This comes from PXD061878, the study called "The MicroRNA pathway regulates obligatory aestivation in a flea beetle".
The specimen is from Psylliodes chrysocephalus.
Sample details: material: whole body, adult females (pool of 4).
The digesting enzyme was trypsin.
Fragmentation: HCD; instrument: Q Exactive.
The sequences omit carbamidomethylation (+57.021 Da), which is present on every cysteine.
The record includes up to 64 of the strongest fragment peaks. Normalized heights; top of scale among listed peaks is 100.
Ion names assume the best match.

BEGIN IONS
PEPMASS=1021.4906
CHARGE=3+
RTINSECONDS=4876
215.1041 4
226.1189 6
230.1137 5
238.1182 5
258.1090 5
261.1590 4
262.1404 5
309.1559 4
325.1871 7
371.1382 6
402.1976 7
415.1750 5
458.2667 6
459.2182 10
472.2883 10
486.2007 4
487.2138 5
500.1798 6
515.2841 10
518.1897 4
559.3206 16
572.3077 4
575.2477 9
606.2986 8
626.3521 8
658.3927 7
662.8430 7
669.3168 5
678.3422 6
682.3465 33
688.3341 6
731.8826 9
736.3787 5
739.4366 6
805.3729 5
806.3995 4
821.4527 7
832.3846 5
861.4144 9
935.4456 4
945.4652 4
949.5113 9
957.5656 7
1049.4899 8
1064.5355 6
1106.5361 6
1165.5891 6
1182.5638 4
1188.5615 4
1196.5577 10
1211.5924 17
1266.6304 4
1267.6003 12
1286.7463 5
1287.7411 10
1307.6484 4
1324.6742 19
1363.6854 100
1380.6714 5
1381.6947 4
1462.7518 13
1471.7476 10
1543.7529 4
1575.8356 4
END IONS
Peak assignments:
262.1404 y2
458.2667 y4
515.2841 y5
678.3422 y6
806.3995 y7
935.4456 y8
1049.4899 y9
1196.5577 y10
1267.6003 y11
1380.6714 y12
1543.7529 y13
1106.5361 y19^2
215.1041 b2
575.2477 b6
688.3341 b7
459.2182 y8-H2O^2
486.2007 b5-H2O
230.1137 internal-SAA
325.1871 internal-PQV
669.3168 internal-PQVTNE
Leading candidate: DVMSAALYPQVTNEYLAFNEQYGPVDK (99%)
Chemical formula: C138H204N32O45S | Calculated monoisotopic mass: 3061.4379 Da | Error: +3.9 ppm | Share of listed intensity explained: 24% | Backbone bonds with an ion: 15 of 26 | Source protein: Pyruvate carboxylase (PSYICH_LOCUS11609, A0A9P0CYZ9) | Position in protein: 1011-1037 | Protein's organism: Psylliodes chrysocephalus | Stretches of unproven order: D1-V2, M3-A6, P9-E14, P24-V25, D26-K27